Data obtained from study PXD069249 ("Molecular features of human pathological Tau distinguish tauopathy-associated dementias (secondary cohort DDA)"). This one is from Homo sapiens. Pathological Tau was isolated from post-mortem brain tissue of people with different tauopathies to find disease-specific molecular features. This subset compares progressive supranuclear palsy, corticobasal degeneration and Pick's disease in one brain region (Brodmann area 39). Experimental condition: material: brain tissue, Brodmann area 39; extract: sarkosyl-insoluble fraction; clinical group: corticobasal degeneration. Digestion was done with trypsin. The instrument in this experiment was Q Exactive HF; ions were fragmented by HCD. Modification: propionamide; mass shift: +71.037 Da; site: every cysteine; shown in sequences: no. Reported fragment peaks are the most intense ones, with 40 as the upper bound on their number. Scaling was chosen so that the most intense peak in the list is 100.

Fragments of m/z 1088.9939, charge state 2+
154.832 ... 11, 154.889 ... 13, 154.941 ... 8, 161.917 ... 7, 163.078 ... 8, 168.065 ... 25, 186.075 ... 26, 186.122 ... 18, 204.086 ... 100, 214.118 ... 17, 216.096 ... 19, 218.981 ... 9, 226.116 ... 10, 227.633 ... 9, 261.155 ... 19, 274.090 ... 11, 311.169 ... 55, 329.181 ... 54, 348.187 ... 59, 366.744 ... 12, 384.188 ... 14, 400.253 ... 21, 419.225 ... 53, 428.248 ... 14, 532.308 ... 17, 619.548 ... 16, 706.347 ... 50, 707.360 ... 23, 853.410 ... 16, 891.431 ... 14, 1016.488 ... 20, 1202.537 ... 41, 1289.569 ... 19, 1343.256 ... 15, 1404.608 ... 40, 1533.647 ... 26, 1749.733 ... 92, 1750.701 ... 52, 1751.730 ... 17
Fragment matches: 1749.733 [y_15], 348.187 [y_3], 311.169 [b_3-H2O], 329.181 [b_3], 419.225 [y_4], 706.347 [y_6], 1202.537 [y_10], 1404.608 [y_12], 1533.647 [y_13], 400.253 [a_4], 1016.488 [y_8], 216.096 [int TN], 261.155 [y_2], 1289.569 [y_11], 186.122 [int NV-CO], 214.118 [int NV], 532.308 [y_5], 853.410 [y_7], 428.248 [b_4]
Ranked matches:
1. ITNVSEEDSGEYFCLASNK	99%
Mods: only the fixed ones
Matched intensity: 62%
Bonds covered: 13 of 18
From protein: Neurofascin (NFASC, O94856)
Taxon: Homo sapiens
Measured neutral mass: 2175.973 Da
Residues the ladder does not order: I1-N3, S5-E6, G10-E11, N18-K19